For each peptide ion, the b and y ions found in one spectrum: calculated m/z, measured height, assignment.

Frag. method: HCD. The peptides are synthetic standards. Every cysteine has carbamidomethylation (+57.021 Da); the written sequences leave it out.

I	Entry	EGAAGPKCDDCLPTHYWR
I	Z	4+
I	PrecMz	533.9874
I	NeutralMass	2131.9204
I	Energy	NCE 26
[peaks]
187.071: 1 [b2] / 258.108: 1 [b3] / 331.164: 2 [y4^2] / 361.198: 1 [y2] / 378.183: 2 [y8^3] / 381.688: 1 [y5^2]
416.526: 1 [y9^3] / 430.214: 28 [y6^2] / 486.756: 11 [y7^2] / 501.203: 2 [b10^2] / 508.212: 2 [y11^3] / 524.262: 4 [y3]
550.910: 3 [y12^3] / 566.771: 19 [y8^2] / 583.261: 42 [y13^3] / 602.268: 100 [y14^3] / 624.285: 13 [y9^2] / 625.947: 33 [y15^3]
649.626: 9 [y16^3] / 661.320: 3 [y4] / 668.633: 8 [y17^3] / 681.798: 12 [y10^2] / 761.814: 8 [y11^2] / 859.421: 17 [y6]
END

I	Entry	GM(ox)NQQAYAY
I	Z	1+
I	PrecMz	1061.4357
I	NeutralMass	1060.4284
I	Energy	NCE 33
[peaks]
205.064: 86 [b2] / 253.118: 12 [y2] / 319.107: 68 [b3] / 416.182: 18 [y3] / 447.166: 100 [b4] / 575.224: 42 [b5]
615.277: 11 [y5] / 646.261: 51 [b6] / 809.325: 24 [b7] / 880.362: 11 [b8]
END

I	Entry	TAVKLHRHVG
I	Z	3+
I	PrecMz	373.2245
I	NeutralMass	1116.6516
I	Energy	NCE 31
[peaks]
173.092: 46 [b2] / 234.638: 71 [y4^2] / 272.160: 2 [b3] / 303.167: 74 [y5^2] / 312.167: 2 [y3] / 359.709: 46 [y6^2]
400.255: 2 [b4] / 423.756: 100 [y7^2] / 468.268: 97 [y4] / 473.291: 76 [y8^2] / 508.809: 32 [y9^2] / 513.340: 4 [b5]
605.327: 70 [y5] / 650.398: 6 [b6] / 718.411: 47 [y6] / 846.506: 8 [y7]
END

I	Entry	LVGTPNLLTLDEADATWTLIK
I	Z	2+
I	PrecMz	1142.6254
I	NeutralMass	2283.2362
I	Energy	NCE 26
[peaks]
147.113: 2 [y1] / 213.160: 10 [b2] / 260.197: 3 [y2] / 270.181: 5 [b3] / 371.229: 15 [b4] / 373.281: 5 [y3]
474.329: 7 [y4] / 582.325: 5 [b6] / 660.408: 5 [y5] / 695.409: 8 [b7] / 761.456: 5 [y6] / 808.493: 8 [b8]
832.493: 7 [y7] / 909.540: 5 [b9] / 947.520: 13 [y8] / 957.515: 100 [y17^2] / 1008.038: 7 [y18^2] / 1018.557: 14 [y9]
1022.624: 2 [b10] / 1036.549: 9 [y19^2] / 1086.083: 2 [y20^2] / 1137.651: 2 [b11] / 1147.599: 12 [y10] / 1262.626: 42 [y11]
1375.710: 39 [y12] / 1452.758: 1 [b14] / 1476.758: 69 [y13] / 1589.842: 34 [y14] / 1702.926: 7 [y15] / 1816.969: 2 [y16]
1914.022: 29 [y17]
END

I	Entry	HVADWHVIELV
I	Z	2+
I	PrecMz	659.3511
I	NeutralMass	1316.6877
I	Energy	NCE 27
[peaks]
118.086: 2 [y1] / 231.170: 8 [y2] / 237.135: 19 [b2] / 360.213: 2 [y3] / 373.672: 22 [b6^2] / 423.199: 41 [b4]
473.297: 2 [y4] / 479.748: 20 [b8^2] / 544.270: 100 [b9^2] / 600.812: 39 [b10^2] / 609.278: 6 [b5] / 746.337: 6 [b6]
845.405: 9 [b7] / 895.504: 2 [y7] / 958.489: 6 [b8] / 1081.568: 7 [y9] / 1087.532: 4 [b9] / 1180.636: 2 [y10]
END